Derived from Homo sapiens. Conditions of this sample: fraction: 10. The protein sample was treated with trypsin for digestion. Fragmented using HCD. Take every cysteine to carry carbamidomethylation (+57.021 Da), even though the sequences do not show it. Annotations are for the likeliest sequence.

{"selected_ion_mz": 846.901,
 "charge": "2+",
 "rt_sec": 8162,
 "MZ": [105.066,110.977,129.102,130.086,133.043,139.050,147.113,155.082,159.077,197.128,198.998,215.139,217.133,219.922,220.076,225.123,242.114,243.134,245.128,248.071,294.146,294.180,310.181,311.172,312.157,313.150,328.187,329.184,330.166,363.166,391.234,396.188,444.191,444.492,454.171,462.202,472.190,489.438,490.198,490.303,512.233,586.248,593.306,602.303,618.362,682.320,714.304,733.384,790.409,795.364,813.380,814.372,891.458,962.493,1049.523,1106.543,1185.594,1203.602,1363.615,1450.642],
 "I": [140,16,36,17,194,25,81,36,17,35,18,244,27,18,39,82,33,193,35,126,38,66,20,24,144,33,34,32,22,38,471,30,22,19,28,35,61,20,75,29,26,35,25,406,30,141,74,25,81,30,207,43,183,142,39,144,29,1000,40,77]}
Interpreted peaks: y1 (147.113); y2 (294.180); y3 (391.234); y4 (490.303); y5 (618.362); y6 (733.384); y7 (790.409); y8 (891.458); y9 (962.493); y10 (1049.523); y11 (1106.543); y12 (1203.602); y12++ (602.303); y13 (1363.615); y13++ (682.320); b2 (243.134); b3 (330.166); b4 (490.198); y1-H2O (129.102); y1-NH3 (130.086); y12-H2O (1185.594); y12-H2O++ (593.306); b2-H2O (225.123); b3-H2O (312.157); b4-H2O (472.190); a2 (215.139); a4 (462.202); int. PG (155.082); int. SA (159.077); int. VP (197.128); int. PF-CO (217.133); int. SC-CO (220.076); int. PGS (242.114); int. PF (245.128); int. SC (248.071); int. PGSA (313.150); immonium C(cam) (133.043)
Likeliest peptide: ELSCPGSATGDQVPFK (prob. 0.99)
Modified residues: only the fixed ones; Cleavages seen: 14 of 15; Precursor neutral mass: 1691.787 Da